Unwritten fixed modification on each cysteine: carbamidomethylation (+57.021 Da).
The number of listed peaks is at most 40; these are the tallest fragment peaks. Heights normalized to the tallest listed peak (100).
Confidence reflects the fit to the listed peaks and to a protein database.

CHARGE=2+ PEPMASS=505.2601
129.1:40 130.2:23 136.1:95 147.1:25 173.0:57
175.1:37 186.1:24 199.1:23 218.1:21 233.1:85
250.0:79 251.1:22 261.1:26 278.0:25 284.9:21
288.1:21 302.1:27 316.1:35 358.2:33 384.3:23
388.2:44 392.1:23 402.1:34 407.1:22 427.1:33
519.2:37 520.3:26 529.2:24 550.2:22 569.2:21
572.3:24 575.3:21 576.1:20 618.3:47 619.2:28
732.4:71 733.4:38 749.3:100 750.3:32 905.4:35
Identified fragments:
129.1 → y1-H2O
136.1 → imm Y
147.1 → y1
218.1 → y2
250.0 → a2
261.1 → b2-NH3
278.0 → b2
388.2 → y4
392.1 → b3
519.2 → y5
618.3 → y6
732.4 → y7
733.4 → y7 isotope
Plausible peptides: {"NYNVMGIAK": "high"}
Elemental formula: C44H72N12O13S | Error: -0.6 ppm | Share of listed intensity explained: 40% | Taxon: Trichodesmium erythraeum

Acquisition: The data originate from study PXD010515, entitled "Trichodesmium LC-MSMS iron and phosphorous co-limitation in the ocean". The sample material stems from Trichodesmium erythraeum IMS101. Sample conditions: strain: IMS101. Digestion was done with trypsin. Instrument for these spectra: Orbitrap Fusion. The fragment scans are low resolution (about ±0.5 m/z).